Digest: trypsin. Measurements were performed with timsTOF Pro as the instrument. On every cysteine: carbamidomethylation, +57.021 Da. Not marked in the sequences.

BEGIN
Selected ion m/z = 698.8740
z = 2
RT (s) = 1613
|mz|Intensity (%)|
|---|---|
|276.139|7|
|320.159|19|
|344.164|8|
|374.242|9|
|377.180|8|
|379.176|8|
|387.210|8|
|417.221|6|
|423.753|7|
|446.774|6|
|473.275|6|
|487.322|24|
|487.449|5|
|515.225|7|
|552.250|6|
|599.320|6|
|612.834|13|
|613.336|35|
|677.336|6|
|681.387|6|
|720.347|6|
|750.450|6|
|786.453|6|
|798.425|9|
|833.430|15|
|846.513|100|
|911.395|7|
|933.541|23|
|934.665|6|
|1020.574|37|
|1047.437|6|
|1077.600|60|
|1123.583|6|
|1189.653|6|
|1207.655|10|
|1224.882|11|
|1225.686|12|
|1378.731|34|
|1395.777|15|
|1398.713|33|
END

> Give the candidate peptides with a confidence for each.
TAFGSSPYVIVQK
Reliability: confident
Other contenders: nothing close

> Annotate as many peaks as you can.
320.159	b(3)
374.242	y(3)
377.180	b(4)
423.753	y(7)^2+
473.275	PYVI internal
487.322	y(4)
612.834	y(11)^2+
846.513	y(7)
933.541	y(8)
1020.574	y(9)
1077.600	y(10)
1207.655	y(11)-NH3

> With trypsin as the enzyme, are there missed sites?
Count: 0.